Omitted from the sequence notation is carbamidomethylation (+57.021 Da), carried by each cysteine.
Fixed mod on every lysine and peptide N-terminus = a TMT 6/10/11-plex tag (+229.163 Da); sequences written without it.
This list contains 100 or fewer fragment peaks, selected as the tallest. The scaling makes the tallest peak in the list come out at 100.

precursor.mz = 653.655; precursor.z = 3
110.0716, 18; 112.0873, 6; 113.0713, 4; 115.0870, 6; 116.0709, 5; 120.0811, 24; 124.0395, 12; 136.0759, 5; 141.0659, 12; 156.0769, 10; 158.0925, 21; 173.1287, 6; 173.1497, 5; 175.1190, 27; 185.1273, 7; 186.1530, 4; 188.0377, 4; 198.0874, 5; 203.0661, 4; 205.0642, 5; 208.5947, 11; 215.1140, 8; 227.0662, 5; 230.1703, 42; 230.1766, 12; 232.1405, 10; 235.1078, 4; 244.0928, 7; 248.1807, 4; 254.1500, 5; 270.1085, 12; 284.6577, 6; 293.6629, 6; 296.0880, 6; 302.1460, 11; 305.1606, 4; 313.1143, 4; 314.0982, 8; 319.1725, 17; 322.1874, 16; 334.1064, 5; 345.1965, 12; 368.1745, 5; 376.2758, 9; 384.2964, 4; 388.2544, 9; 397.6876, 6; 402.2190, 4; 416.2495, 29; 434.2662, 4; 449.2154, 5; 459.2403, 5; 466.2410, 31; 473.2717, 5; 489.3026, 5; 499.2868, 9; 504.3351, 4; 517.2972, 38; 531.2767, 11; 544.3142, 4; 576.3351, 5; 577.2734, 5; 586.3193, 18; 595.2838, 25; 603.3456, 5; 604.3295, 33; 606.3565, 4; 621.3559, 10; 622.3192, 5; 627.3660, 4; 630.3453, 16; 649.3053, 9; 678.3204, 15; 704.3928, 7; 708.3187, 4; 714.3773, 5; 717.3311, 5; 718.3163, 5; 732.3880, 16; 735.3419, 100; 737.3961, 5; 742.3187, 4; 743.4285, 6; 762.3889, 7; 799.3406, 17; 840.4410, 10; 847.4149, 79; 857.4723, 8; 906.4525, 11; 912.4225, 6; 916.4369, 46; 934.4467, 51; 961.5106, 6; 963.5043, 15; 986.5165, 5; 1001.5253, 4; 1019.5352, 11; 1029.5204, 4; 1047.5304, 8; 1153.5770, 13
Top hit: WTSQDSLLGM[Oxidation]EFSGR
Estimated probability: 99%
Modifications: oxidation on M10
Share of listed intensity explained: 65%
Cleavages seen: 14 of 14
Taxon: Homo sapiens
Residues whose order the peaks leave open: none
Peak annotations: 112.0873: imm. R-17; 120.0811: imm. F; 158.0925: y1-17; 175.1190: y1; 203.0661: DS internal; 205.0642: GM[Oxidation] internal; 215.1140: y2-17; 230.1703: tag ion; 232.1405: y2; 235.1078: FS internal; 244.0928: QD internal; 302.1460: y3-17; 319.1725: y3; 334.1064: GM[Oxidation]E internal; 388.2544: a1; 416.2495: b1; 449.2154: y4-17; 466.2410: y4; 489.3026: a2; 499.2868: b2-18; 517.2972: b2; 576.3351: a3; 577.2734: y5-18; 586.3193: b3-18; 595.2838: y5; 604.3295: b3; 678.3204: y12^2+; 704.3928: a4; 714.3773: b4-18; 732.3880: b4; 735.3419: y7-64; 742.3187: y6; 799.3406: y7; 847.4149: b5; 906.4525: a6; 912.4225: y8; 916.4369: b6-18; 934.4467: b6; 961.5106: y9-64; 1019.5352: a7; 1029.5204: b7-18; 1047.5304: b7
Likely interfering peptide: DWVLNEFR (2+, m/z 654.35): 322.1874: y2; 531.2767: b2; 630.3453: b3; 743.4285: b4; 857.4723: b5; 963.5043: y7; 986.5165: b6

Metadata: The analysed material came from Homo sapiens. The digesting enzyme was trypsin. The fragmentation method was HCD, and the measurements were made on Q Exactive HF.